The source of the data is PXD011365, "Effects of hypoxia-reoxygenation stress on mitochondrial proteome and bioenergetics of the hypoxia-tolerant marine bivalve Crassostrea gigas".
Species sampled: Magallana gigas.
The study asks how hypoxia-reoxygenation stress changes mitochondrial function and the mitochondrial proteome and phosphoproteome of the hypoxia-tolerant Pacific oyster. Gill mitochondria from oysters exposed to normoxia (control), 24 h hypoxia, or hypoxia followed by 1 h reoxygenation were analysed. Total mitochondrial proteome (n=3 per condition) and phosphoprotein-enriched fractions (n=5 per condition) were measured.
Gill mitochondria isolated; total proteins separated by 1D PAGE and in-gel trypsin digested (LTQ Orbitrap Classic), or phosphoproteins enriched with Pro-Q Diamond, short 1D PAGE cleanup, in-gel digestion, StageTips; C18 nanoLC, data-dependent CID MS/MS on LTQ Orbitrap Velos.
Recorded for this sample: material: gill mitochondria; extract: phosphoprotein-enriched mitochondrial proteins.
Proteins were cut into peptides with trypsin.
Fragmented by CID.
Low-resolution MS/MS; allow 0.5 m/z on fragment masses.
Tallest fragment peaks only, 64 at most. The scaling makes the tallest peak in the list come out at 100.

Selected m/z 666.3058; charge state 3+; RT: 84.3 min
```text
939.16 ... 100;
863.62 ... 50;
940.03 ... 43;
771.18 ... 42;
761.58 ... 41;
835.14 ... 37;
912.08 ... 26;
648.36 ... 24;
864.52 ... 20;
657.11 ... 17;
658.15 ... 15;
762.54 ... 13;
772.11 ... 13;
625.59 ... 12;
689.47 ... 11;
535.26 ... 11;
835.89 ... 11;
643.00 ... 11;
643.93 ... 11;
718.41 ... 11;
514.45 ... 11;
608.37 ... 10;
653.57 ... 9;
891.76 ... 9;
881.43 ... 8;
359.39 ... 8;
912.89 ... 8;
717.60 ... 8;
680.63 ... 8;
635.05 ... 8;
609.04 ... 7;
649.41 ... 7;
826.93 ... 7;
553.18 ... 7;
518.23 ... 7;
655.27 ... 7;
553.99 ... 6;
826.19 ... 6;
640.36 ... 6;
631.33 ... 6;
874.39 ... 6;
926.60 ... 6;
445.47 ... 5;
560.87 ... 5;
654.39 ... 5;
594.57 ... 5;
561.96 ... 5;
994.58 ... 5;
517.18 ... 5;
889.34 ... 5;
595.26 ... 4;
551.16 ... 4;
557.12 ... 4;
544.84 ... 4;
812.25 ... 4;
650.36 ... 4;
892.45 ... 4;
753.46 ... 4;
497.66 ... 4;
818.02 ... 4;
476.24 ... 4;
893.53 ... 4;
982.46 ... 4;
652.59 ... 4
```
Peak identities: 359.39 y5++, 889.34 y7 +GD, 653.57 y11++, 761.58 y13++ +SE, 835.14 y14++ +F, 863.62 y15++ +G, 912.08 y16++ +P, 608.37 y16+++, 476.24 b4, 892.45 b8, 535.26 a5
Proposed peptide: C[+71.0371]PGFSESISEGDVRWEK (strong, 90%)
Precursor error: -2.0 ppm; Explained intensity: 26%; Bonds covered: 8 of 16; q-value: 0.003